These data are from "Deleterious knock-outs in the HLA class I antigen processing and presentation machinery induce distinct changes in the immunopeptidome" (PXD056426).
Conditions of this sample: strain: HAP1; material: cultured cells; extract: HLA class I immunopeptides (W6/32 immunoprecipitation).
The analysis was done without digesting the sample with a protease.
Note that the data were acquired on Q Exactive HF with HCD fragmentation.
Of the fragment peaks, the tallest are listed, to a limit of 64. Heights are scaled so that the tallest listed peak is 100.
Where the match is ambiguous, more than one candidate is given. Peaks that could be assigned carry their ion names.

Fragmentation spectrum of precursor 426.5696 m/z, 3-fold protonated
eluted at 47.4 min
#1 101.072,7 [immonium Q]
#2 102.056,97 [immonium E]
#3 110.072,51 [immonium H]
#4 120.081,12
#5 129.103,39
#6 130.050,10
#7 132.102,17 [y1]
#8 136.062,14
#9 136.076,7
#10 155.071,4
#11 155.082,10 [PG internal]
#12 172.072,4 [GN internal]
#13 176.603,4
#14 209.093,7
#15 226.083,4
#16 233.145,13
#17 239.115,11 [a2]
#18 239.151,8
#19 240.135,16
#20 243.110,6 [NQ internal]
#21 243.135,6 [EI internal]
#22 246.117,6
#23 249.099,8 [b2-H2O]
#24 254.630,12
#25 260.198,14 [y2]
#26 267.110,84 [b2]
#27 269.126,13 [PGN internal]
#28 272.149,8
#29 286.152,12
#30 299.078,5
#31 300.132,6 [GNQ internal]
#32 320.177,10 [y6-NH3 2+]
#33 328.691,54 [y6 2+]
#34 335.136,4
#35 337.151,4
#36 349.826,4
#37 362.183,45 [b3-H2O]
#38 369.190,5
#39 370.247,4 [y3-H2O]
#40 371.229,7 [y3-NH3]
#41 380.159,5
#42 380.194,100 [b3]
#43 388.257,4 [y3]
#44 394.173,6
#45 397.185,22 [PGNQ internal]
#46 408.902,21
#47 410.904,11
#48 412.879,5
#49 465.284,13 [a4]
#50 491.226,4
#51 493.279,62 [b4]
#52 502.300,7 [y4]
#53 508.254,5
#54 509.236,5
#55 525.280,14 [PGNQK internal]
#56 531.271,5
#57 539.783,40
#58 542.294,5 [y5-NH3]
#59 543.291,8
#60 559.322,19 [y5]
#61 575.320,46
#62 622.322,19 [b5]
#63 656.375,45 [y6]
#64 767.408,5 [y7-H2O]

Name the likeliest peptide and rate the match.
HEIIEPGNQKL
Match probability: 0.99
Close rivals: none found

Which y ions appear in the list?
y1, y2, y3, y4, y5 and y6.

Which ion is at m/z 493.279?
At m/z 493.279 the ion is b4, which denotes the first 4 residues (HEII), charge 1+.

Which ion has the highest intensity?
That peak, m/z 380.194, is b3: the first 3 residues (HEI), charge 1+.

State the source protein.
Centrosome-associated protein ALMS1 (ALMS1, Q8TCU4), residues 3227 to 3237.